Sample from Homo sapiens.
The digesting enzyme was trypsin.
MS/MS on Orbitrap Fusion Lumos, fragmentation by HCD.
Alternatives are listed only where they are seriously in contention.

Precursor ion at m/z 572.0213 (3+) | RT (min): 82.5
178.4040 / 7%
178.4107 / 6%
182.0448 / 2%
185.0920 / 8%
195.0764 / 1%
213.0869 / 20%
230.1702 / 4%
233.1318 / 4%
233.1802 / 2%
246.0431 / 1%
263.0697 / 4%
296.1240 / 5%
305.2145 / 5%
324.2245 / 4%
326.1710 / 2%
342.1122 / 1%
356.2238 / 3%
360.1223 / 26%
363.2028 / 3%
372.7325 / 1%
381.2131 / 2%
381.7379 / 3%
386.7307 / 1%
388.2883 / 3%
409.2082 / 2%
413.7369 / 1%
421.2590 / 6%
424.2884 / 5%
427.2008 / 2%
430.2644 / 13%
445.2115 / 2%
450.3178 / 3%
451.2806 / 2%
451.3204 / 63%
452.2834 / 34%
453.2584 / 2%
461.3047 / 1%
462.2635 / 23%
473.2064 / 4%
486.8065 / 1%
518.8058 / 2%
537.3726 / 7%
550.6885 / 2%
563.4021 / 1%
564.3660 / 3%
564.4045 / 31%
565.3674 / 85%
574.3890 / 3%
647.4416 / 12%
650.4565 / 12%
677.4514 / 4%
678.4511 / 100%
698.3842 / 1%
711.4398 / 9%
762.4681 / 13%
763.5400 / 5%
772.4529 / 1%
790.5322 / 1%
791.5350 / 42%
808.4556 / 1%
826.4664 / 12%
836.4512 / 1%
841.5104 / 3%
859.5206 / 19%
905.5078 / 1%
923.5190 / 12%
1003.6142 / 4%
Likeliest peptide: [TMTpro]-FLILPDM[Oxidation]LK[TMTpro] (99%)
Formula: C69[13C]14H138N12[15N]4O19S
Theoretical neutral mass: 1713.0396 Da
Precursor mass error: +1.4 ppm
Matched intensity: 88%
Identified fragments:
ion	m/z
y1	451.32
y2	564.40
y3	711.44
y3^2	356.22
y4	826.47
y4^2	413.74
y5	923.52
y5^2	462.26
y6^2	518.81
b1	452.28
b2	565.37
b3	678.45
b4	791.54
b6	1003.61
y3-CH4SO	647.44
y3-CH4SO^2	324.22
y4-CH4SO	762.47
y4-H2O	808.46
y4-CH4SO^2	381.74
y5-CH4SO	859.52
y5-H2O	905.51
y5-CH4SO^2	430.26
y5-H2O^2	453.26
y6-CH4SO^2	486.81
a1	424.29
a2	537.37
a3	650.46
a4	763.54
p-CH4SO^3	550.69
PD-CO internal	185.09
PD internal	213.09
DM[Oxidation] internal	263.07
LPD internal	326.17
PDM[Oxidation] internal	360.12
LPDM[Oxidation] internal	473.21
intact tag	305.21